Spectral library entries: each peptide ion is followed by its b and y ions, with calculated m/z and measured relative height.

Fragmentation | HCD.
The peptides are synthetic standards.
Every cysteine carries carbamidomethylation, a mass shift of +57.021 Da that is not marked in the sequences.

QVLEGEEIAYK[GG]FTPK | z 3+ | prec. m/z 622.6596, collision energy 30
    147.113:23% "y1"
    228.134:15% "b2"
    244.166:53% "y2"
    341.218:5% "b3"
    345.213:21% "y3"
    367.713:6% "y5++"
    449.245:32% "y6++"
    484.764:18% "y7++"
    492.282:19% "y4"
    656.325:11% "b6"
    670.348:6% "y10++"
    698.859:23% "y11++"
    734.420:49% "y5"
    761.383:6% "b12++"
    763.380:19% "y12++"
    785.368:27% "b7"
    819.922:21% "y13++"
    897.483:87% "y6"
    968.520:100% "y7"
    1081.604:24% "y8"
    1210.647:9% "y9"

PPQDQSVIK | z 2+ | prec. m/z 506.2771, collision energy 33
    147.113:65% "y1"
    260.197:29% "y2"
    323.171:5% "b3"
    438.198:15% "b4"
    457.751:100% "y8++"
    566.257:9% "b5"
    574.356:7% "y5"
    653.289:26% "b6"
    689.383:13% "y6"
    752.357:42% "b7"
    817.441:16% "y7"
    865.441:20% "b8"
    914.494:49% "y8"

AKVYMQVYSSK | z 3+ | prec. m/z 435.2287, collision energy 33
    147.113:42% "y1"
    200.139:22% "b2"
    234.145:61% "y2"
    242.624:5% "y4++"
    292.158:2% "y5++"
    297.159:1% "b5++"
    299.208:13% "b3"
    321.177:86% "y3"
    361.189:3% "b6++"
    462.271:30% "b4"
    484.240:100% "y4"
    583.309:46% "y5"
    593.312:22% "b5"
    711.367:9% "y6"
    721.370:13% "b6"
    820.439:3% "b7"
    842.408:2% "y7"

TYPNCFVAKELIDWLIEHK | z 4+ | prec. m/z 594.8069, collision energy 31
    147.113:11% "y1"
    176.104:3% "y4+++"
    207.111:3% "y3++"
    263.653:4% "y4++"
    265.118:47% "b2"
    284.172:38% "y2"
    320.195:4% "y5++"
    413.214:24% "y3"
    470.748:7% "y7++"
    526.298:53% "y4"
    527.290:17% "y8++"
    583.832:3% "y9++"
    639.382:34% "y5"
    648.353:4% "y10++"
    704.703:100% "y17+++"
    712.401:9% "y11++"
    747.919:13% "y12++"
    797.454:8% "y13++"
    825.462:32% "y6"
    870.988:12% "y14++"
    940.489:45% "y7"
    951.003:20% "y15++"
    1008.025:14% "y16++"
    1053.573:20% "y8"
    1166.657:9% "y9"
    1295.699:7% "y10"

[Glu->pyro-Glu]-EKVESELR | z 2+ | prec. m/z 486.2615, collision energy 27
    175.119:12% "y1"
    240.134:70% "b2"
    288.203:33% "y2"
    339.203:50% "b3"
    366.698:2% "y6++"
    417.246:15% "y3"
    430.745:4% "y7++"
    468.245:22% "b4"
    504.278:71% "y4"
    555.277:5% "b5"
    633.320:100% "y5"
    684.320:7% "b6"
    732.389:87% "y6"
    797.404:3% "b7"

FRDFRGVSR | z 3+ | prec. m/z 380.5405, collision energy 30
    175.119:4% "y1"
    262.151:4% "y2"
    287.675:2% "y5++"
    304.177:4% "b2"
    361.209:100% "y6++"
    418.241:14% "y4"
    418.722:8% "y7++"
    419.204:35% "b3"
    483.251:2% "b8++"
    566.272:1% "b4"

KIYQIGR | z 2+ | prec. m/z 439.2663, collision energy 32
    175.119:4% "y1"
    232.140:4% "y2"
    242.186:4% "b2"
    345.224:9% "y3"
    473.283:13% "y4"
    636.346:100% "y5"
    749.430:45% "y6"

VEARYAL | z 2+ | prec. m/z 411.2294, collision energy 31
    132.102:8% "y1"
    203.139:2% "y2"
    229.118:10% "b2"
    366.202:1% "y3"
    456.257:7% "b4"
    522.303:5% "y4"
    593.341:98% "y5"
    619.320:5% "b5"
    690.357:7% "b6"
    722.383:100% "y6"

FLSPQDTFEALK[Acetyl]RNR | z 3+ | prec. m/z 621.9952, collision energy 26
    261.160:13% "b2"
    348.192:5% "b3"
    588.828:5% "y9++"
    646.341:5% "y10++"
    710.361:7% "b12++"
    758.897:51% "y12++"
    802.413:100% "y13++"
    858.955:9% "y14++"